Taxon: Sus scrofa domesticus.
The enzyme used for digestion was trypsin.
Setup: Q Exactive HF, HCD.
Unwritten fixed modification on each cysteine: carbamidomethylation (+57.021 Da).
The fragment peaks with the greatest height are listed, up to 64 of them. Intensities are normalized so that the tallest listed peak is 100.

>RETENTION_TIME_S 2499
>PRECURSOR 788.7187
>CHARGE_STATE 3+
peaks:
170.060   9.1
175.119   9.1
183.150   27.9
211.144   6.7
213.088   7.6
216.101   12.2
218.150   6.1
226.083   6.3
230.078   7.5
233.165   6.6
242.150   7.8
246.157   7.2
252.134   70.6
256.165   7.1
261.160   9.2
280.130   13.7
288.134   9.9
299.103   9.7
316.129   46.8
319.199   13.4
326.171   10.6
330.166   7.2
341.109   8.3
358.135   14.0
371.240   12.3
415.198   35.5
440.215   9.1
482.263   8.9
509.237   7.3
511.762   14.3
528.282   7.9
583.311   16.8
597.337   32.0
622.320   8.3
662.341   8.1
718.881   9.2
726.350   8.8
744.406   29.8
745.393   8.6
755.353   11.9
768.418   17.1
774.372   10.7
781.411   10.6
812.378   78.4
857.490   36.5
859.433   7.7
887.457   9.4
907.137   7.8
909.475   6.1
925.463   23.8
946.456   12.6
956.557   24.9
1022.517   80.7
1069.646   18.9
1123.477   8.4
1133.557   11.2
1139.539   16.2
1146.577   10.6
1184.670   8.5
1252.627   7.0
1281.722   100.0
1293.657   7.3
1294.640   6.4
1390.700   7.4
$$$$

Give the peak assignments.
218.150: y2 +AK; 319.199: y3 +T; 482.263: y4 +Y; 583.311: y5 +T; 755.353: y7 +GD; 812.378: y8 +G; 925.463: y9 +I; 1022.517: y10 +P; 511.762: y10^2; 316.129: b2 +WE; 415.198: b3 +V; 528.282: b4 +I; 1133.557: y11-NH3; 726.350: b6-H2O; 288.134: a2; 230.078: internal GGD; 330.166: internal ISE; 358.135: internal QND; 440.215: internal PIGGD

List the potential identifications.
WEVISELQNDQPIGGDTYTAK
Estimated confidence: high, 99%

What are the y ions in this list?
y2, y3, y4, y5, y7, y8, y9 and y10.